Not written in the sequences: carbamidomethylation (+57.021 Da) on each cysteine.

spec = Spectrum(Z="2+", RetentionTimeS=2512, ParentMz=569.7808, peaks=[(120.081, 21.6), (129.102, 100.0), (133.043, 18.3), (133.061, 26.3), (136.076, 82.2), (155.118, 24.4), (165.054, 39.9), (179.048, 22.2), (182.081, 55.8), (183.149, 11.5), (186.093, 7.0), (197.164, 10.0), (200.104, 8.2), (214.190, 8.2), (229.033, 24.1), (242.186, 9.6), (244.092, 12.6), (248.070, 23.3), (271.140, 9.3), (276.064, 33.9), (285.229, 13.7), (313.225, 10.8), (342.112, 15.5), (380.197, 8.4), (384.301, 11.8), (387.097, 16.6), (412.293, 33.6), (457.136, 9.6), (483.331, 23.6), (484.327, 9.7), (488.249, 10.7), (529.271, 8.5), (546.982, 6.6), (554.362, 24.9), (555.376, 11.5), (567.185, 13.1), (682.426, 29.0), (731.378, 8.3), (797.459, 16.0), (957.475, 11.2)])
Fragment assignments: 182.081 (y1 +Y), 342.112 (y2 +C), 457.136 (y3 +N[+0.9840]), 242.186 (b2 +KI), 313.225 (b3 +A), 412.293 (b4 +V), 483.331 (b5 +A), 554.362 (b6 +A), 682.426 (b7 +Q), 797.459 (b8 +N[+0.9840]), 957.475 (b9 +C), 567.185 (y4-H2O), 214.190 (a2), 285.229 (a3), 200.104 (internal AQ), 244.092 (internal QN[+0.9840]), 248.070 (internal N[+0.9840]C-CO), 271.140 (internal AAQ), 276.064 (internal N[+0.9840]C), 133.043 (C(cam) immonium), 136.076 (Y immonium)
Peptide call: KIAVAAQN[+0.9840]CY (99%)
Calculated monoisotopic mass: 1137.5488 Da
Explained intensity: 55%
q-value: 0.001
Taxon: Homo sapiens
Precursor neutral mass: 1137.547 Da

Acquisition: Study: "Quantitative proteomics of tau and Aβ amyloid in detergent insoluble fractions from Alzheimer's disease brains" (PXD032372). In terms of species, the sample is from Homo sapiens. Sample details: material: frontal cortex; clinical group: Alzheimer's disease. Proteins were subjected to digestion with Lys-N. Data were collected with HCD fragmentation on Orbitrap Eclipse.